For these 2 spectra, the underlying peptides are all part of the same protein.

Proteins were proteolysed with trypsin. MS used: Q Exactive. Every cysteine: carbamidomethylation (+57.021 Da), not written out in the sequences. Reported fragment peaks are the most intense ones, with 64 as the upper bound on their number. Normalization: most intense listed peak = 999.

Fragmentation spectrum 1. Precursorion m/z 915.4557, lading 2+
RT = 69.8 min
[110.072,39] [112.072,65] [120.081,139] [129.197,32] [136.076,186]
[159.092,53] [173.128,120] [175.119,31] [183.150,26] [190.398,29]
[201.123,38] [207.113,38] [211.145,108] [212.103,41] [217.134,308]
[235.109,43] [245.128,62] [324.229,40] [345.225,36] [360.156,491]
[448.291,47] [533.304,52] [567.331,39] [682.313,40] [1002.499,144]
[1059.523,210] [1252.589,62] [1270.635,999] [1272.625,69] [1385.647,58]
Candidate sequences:
- SLPFDPNGPWWTSGLR 99%
Identified fragments: {"120.081": "Imm-F", "159.092": "Imm-W", "173.128": "a2", "175.119": "y1", "183.150": "internal LP-CO", "201.123": "b2", "211.145": "internal LP", "212.103": "internal PN", "217.134": "internal PF-CO", "245.128": "internal PF", "345.225": "y3", "360.156": "internal PFD", "533.304": "y5", "1002.499": "y8", "1059.523": "y9", "1270.635": "y11", "1385.647": "y12"}

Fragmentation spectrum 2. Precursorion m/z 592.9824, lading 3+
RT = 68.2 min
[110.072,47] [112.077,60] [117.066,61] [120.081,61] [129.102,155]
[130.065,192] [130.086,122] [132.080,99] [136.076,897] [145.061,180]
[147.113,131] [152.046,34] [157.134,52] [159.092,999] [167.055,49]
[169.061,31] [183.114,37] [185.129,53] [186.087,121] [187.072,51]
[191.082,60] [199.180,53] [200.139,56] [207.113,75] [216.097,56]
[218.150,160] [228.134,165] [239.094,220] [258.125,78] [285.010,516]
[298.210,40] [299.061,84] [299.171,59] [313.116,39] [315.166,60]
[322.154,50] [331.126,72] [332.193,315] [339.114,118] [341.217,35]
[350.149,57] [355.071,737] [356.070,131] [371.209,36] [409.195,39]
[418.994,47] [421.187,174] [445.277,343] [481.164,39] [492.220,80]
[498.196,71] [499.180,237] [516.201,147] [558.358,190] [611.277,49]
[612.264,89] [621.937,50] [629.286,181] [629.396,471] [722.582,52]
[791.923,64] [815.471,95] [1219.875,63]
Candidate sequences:
- SGADANIVAYWAILNAK 99%
Identified fragments: {"117.066": "a2", "129.102": "y1-H2O", "130.086": "y1-NH3", "136.076": "Imm-Y", "145.061": "b2", "147.113": "y1", "157.134": "internal AI-CO", "159.092": "Imm-W", "185.129": "internal AI", "186.087": "internal AN", "187.072": "internal AD", "200.139": "y2-H2O", "216.097": "b3", "218.150": "y2", "228.134": "internal NI", "258.125": "internal WA", "298.210": "internal AIL", "299.171": "internal ANI", "313.116": "b4-H2O", "315.166": "y3-NH3", "322.154": "internal YW-CO", "331.126": "b4", "332.193": "y3", "341.217": "internal ILN", "350.149": "internal YW", "371.209": "internal WAI", "421.187": "internal AYW", "445.277": "y4", "492.220": "internal AYWA", "498.196": "b6-H2O", "499.180": "b6-NH3", "516.201": "b6", "558.358": "y5", "611.277": "b7-H2O", "612.264": "b7-NH3", "629.286": "b7", "629.396": "y6", "815.471": "y7"}

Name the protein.
Serine hydroxymethyltransferase (glyA, S6A353, Treponema pedis).

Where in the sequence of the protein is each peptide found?
SGADANIVAYWAILNAK (119-135), SLPFDPNGPWWTSGLR (409-424).

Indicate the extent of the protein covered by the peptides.
Together they cover 33 out of 506 residues (7%).